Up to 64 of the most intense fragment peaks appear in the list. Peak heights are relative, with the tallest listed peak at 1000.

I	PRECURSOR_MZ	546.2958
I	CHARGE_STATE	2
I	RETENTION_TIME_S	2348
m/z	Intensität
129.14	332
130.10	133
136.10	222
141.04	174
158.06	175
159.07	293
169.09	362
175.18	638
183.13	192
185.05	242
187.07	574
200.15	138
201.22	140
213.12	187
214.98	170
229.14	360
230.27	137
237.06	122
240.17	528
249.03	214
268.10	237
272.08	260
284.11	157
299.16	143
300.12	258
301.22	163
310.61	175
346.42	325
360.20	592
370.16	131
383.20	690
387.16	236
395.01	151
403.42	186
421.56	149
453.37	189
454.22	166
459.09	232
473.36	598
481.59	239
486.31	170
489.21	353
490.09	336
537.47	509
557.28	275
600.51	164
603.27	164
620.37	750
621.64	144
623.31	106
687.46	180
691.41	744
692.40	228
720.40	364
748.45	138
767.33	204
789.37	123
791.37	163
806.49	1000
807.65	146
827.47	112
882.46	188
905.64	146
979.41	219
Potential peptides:
- EGVDAFLGKR (confidence 99%)
Modified residues: none | Elemental formula: C48H78N14O15 | Precursor error: -0.1 ppm | Bond coverage: 8 of 9 | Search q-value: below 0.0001 | Taxon: Mycolicibacterium smegmatis | Stretches of unproven order: E1-G2
Assigned peaks: 175.18 [y1], 360.20 [y3], 473.36 [y4], 620.37 [y5], 691.41 [y6], 346.42 [y6^2], 806.49 [y7], 905.64 [y8], 453.37 [y8^2], 187.07 [b2], 789.37 [b8], 158.06 [y1-NH3], 169.09 [b2-H2O], 268.10 [b3-H2O], 383.20 [b4-H2O], 159.07 [a2], 537.47 [prec-H2O^2], 692.40 [y6 M+1], 807.65 [y7 M+1]

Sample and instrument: Material from Mycolicibacterium smegmatis was analysed. Whole-cell proteomics of Mycobacterium smegmatis wild type and a nagA deletion mutant grown in 7H9 medium to mid-exponential phase. The study asks how loss of the GlcNAc-6-P deacetylase NagA changes cell wall related protein abundance. The sample: material: whole cells; medium: Middlebrook 7H9; time: mid-exponential phase (OD600 0.8); genotype: nagA deletion mutant. Digestion: trypsin. For these measurements the instrument was Orbitrap Fusion. MS2 resolution: low (0.5 m/z tolerance).